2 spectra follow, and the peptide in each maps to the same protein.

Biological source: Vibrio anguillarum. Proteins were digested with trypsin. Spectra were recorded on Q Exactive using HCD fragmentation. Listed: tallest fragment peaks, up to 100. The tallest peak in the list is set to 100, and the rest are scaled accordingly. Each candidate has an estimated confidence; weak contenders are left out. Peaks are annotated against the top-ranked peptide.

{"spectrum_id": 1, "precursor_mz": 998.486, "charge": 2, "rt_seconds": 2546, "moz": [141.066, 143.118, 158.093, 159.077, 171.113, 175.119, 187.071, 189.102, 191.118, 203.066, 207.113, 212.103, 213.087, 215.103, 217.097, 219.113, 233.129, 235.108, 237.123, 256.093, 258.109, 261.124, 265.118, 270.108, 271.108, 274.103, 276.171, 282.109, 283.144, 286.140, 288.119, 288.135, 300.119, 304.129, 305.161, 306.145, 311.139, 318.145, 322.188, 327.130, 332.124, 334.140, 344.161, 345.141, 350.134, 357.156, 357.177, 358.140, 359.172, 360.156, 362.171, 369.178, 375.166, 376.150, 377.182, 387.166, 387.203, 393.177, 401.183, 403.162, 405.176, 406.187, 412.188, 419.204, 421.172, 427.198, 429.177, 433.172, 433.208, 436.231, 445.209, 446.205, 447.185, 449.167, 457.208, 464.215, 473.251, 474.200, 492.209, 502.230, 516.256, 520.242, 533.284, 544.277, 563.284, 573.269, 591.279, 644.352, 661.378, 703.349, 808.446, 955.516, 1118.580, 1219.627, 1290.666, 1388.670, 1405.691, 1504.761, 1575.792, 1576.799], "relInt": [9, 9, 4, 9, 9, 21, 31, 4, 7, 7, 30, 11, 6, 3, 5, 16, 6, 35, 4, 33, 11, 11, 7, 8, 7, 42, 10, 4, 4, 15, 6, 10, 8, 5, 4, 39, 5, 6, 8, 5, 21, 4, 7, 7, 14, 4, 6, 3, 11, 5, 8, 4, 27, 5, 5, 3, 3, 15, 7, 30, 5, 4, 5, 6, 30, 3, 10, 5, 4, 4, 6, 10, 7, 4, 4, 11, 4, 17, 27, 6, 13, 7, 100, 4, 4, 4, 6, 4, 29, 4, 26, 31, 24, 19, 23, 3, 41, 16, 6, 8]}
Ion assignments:
175.119  y1 +R
322.188  y2 +F
436.231  y3 +N
533.284  y4 +P
661.378  y5 +K
808.446  y6 +F
955.516  y7 +F
1118.580  y8 +Y
1219.627  y9 +T
1290.666  y10 +A
1405.691  y11 +D
703.349  y11++
1504.761  y12 +V
1575.792  y13 +A
187.071  b2 +AD
274.103  b3 +S
421.172  b4 +F
492.209  b5 +A
591.279  b6 +V
158.093  y1-NH3
305.161  y2-NH3
419.204  y3-NH3
516.256  y4-NH3
644.352  y5-NH3
1388.670  y11-NH3
256.093  b3-H2O
403.162  b4-H2O
474.200  b5-H2O
573.269  b6-H2O
159.077  a2
393.177  a4
464.215  a5
563.284  a6
143.118  internal AV-CO
171.113  internal AV
191.118  internal FA-CO
203.066  internal DS
207.113  internal SF-CO
212.103  internal PN
215.103  internal VD
217.097  internal SF-H2O
219.113  internal FA
235.108  internal SF
237.123  internal TY-CO
265.118  internal TY
270.108  internal DAT-H2O
276.171  internal FK
283.144  internal YF-CO
286.140  internal AVD
288.119  internal DAT
288.135  internal SFA-H2O
306.145  internal SFA
311.139  internal YF
332.124  internal DSF-H2O
350.134  internal DSF
357.177  internal AVDA
359.172  internal PNF
412.188  internal TYF
433.208  internal FAVD
1576.799  y13 isotope
Interpretation: ADSFAVDATYFFKPNFR (very high)

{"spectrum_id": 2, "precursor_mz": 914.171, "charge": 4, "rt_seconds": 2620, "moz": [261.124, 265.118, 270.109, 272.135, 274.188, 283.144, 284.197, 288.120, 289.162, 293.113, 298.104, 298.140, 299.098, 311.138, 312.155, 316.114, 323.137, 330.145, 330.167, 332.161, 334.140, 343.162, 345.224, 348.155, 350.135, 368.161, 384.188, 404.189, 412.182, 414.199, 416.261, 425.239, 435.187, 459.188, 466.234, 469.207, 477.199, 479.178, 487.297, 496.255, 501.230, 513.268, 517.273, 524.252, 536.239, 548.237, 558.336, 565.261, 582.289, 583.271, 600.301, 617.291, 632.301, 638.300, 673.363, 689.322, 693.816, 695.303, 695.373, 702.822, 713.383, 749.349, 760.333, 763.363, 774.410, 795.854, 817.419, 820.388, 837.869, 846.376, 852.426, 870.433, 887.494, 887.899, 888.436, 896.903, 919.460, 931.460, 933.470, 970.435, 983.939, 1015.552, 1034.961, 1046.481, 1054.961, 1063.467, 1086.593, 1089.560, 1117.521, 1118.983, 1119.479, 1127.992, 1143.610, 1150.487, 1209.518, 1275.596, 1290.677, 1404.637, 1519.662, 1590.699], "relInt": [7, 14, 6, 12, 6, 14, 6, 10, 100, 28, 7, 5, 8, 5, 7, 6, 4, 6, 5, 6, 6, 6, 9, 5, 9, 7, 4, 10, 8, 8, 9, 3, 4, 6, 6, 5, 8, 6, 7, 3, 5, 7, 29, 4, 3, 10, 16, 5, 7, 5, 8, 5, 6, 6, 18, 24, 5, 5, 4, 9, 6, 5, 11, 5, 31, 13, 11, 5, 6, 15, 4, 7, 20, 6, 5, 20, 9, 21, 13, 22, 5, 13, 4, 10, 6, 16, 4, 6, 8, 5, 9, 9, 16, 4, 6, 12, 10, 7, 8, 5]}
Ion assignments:
289.162  y2 +NR
404.189  y3 +D
517.273  y4 +L
632.301  y5 +D
689.322  y6 +G
817.419  y7 +K
931.460  y8 +N
466.234  y8++
1046.481  y9 +D
1117.521  y10 +A
1275.596  y12 +GT
638.300  y12++
1404.637  y13 +E
702.822  y13++
1519.662  y14 +D
760.333  y14++
1590.699  y15 +A
795.854  y15++
846.376  y16++ +T
896.903  y17++ +T
970.435  y18++ +F
1034.961  y19++ +E
1063.467  y20++ +G
1127.992  y21++ +E
1209.518  y22++ +Y
284.197  b3 +VAI
513.268  b5 +ND
600.301  b6 +S
713.383  b7 +L
933.470  b9 +YG
1089.560  b11 +VG
272.135  y2-NH3
693.816  y13-H2O++
837.869  y16-NH3++
887.899  y17-H2O++
1054.961  y20-NH3++
1118.983  y21-H2O++
1119.479  y21-NH3++
582.289  b6-H2O
583.271  b6-NH3
695.373  b7-H2O
265.118  internal YE-CO
270.109  internal TAD-H2O
283.144  internal FY-CO
288.120  internal TAD
293.113  internal YE
298.104  internal EGE-H2O
311.138  internal FY
316.114  internal EGE
334.140  internal GEF
343.162  internal IND
350.135  internal YEG
368.161  internal GFY
414.199  internal AIND
435.187  internal GEFT
479.178  internal YEGE
Interpretation: VAINDSLYGVGFYEGEFTTADEGTADNKGDLDNR (very high)

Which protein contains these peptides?
Porin OmpU (ompU, A0ABD4QS01).

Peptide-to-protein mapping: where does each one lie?
VAINDSLYGVGFYEGEFTTADEGTADNKGDLDNR (63-96), ADSFAVDATYFFKPNFR (282-298).

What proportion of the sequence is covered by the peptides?
51 of 330 residues, which is 15%.